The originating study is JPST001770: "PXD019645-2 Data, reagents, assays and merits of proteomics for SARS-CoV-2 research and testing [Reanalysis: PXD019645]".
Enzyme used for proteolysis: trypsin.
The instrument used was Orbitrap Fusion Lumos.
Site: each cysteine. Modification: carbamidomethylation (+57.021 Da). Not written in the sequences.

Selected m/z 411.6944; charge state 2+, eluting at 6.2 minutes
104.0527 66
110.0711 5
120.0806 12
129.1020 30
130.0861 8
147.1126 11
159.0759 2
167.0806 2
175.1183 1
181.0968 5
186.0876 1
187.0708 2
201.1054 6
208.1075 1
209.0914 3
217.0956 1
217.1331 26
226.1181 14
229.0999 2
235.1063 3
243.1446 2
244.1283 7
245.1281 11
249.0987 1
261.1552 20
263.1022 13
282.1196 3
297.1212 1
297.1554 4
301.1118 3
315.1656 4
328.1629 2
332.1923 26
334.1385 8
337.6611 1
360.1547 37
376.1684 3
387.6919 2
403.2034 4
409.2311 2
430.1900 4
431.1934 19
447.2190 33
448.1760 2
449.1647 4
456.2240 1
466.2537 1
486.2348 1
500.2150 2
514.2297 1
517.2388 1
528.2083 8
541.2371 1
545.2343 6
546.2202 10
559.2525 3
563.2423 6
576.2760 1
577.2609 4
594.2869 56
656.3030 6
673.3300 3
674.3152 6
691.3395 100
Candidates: {"MPFDANK": "firm"}
Mods: none
Formula: C36H55N9O11S
Precursor error: +0.1 ppm
Bond coverage: 6 of 6
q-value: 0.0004
Neutral mass: 821.374 Da
Residues whose order the peaks leave open: none
Identified fragments:
104.0527 66 Imm-M
110.0711 5 none
120.0806 12 Imm-F
129.1020 30 y1-H2O
130.0861 8 y1-NH3
147.1126 11 y1
159.0759 2 DA-CO internal
167.0806 2 none
175.1183 1 none
181.0968 5 none
186.0876 1 AN internal
187.0708 2 DA internal
201.1054 6 a2
208.1075 1 none
209.0914 3 none
217.0956 1 none
217.1331 26 PF-CO internal
226.1181 14 none
229.0999 2 b2
235.1063 3 FD-CO internal
243.1446 2 y2-H2O
244.1283 7 y2-NH3
245.1281 11 PF internal
249.0987 1 none
261.1552 20 y2
263.1022 13 FD internal
282.1196 3 none
297.1212 1 none
297.1554 4 none
301.1118 3 DAN internal
315.1656 4 y3-NH3
328.1629 2 none
332.1923 26 y3
334.1385 8 FDA internal
337.6611 1 y6-NH3^2+
360.1547 37 PFD internal
376.1684 3 b3
387.6919 2 none
403.2034 4 none
409.2311 2 none
430.1900 4 y4-NH3
431.1934 19 PFDA internal
447.2190 33 y4
448.1760 2 none
449.1647 4 none
456.2240 1 none
466.2537 1 none
486.2348 1 none
500.2150 2 none
514.2297 1 none
517.2388 1 none
528.2083 8 none
541.2371 1 none
545.2343 6 PFDAN internal
546.2202 10 none
559.2525 3 none
563.2423 6 none
576.2760 1 y5-H2O
577.2609 4 y5-NH3
594.2869 56 y5
656.3030 6 none
673.3300 3 y6-H2O
674.3152 6 y6-NH3
691.3395 100 y6